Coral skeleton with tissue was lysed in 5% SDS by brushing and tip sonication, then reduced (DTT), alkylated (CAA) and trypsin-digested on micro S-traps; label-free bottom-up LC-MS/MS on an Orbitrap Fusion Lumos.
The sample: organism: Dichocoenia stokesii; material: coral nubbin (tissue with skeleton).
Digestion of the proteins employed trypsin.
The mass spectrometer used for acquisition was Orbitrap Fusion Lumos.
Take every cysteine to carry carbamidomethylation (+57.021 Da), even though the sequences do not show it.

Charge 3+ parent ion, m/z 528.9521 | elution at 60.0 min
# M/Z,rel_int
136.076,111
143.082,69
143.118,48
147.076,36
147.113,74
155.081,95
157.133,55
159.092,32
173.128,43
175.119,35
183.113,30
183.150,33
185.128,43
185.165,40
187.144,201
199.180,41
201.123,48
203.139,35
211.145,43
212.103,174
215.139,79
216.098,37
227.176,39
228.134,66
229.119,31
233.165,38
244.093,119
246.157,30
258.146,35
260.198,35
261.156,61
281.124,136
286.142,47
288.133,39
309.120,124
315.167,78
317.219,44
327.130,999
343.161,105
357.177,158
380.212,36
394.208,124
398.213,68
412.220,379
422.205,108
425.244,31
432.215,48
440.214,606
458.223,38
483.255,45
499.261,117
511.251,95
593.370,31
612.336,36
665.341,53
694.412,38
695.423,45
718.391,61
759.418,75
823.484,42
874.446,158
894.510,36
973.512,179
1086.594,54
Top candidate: none found
Neutral mass: 1583.834 Da